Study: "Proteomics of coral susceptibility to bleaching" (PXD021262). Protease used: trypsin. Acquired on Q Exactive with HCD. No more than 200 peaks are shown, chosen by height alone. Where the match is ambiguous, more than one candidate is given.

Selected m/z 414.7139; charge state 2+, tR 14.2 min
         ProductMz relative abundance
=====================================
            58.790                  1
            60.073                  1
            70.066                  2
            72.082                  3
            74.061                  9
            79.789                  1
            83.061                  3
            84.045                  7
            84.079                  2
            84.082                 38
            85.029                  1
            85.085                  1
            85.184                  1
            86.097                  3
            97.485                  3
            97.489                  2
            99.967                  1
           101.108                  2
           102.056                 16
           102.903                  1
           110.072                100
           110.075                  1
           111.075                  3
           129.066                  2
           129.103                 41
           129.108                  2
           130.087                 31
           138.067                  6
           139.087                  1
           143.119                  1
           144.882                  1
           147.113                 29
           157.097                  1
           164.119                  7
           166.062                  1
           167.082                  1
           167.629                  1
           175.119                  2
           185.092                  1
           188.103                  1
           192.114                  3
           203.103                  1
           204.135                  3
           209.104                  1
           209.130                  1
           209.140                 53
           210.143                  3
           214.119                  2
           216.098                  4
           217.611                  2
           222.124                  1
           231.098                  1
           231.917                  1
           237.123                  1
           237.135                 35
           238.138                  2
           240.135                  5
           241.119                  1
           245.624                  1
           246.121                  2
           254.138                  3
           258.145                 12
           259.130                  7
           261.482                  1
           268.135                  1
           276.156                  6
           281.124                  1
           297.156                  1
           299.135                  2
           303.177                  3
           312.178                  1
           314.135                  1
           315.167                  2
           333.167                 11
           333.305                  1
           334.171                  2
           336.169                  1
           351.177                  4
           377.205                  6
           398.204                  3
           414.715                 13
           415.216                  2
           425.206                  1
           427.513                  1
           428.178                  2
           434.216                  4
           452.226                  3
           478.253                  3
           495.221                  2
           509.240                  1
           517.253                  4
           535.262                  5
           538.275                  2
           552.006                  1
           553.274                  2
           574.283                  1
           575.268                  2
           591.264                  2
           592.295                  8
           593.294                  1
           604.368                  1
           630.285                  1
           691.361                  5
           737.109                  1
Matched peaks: Imm-V = 72.08, Imm-T = 74.06, Imm-E-H2O = 84.05, Imm-K-NH3 = 84.08, Imm-K-NH3 13C = 85.09, Imm-K = 101.11, Imm-E = 102.06, Imm-H = 110.07, Imm-H 13C = 111.08, y1-H2O = 129.10, y1-NH3 = 130.09, y1 = 147.11, internal TT-H2O = 185.09, internal NT-CO = 188.10, internal TT = 203.10, a2 = 209.14, a2 13C = 210.14, internal VN = 214.12, internal NT = 216.10, b4-H2O++ = 217.61, internal TE = 231.10, b2 = 237.14, b2 13C = 238.14, y2-H2O = 258.15, y2-NH3 = 259.13, b5-H2O++ = 268.14, y2 = 276.16, internal VNT-H2O = 297.16, internal VNT = 315.17, b3-H2O = 333.17, b3-H2O 13C = 334.17, b3 = 351.18, y3 = 377.21, prec++ = 414.72, prec++ 13C = 415.22, b4-H2O = 434.22, b4 = 452.23, y4 = 478.25, b5-H2O = 535.26, b5 = 553.27, y5-H2O = 574.28, y5-NH3 = 575.27, y5 = 592.30, y5 13C = 593.29, y6 = 691.36
Assignment: HVNTTEK - near certain
PTMs: none
Molecular formula: C34H57N11O13
Calculated monoisotopic mass: 827.4137 Da
Matched intensity: 82%
Bonds covered: 6 of 6
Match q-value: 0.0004
Order not fixed by the main ion series: none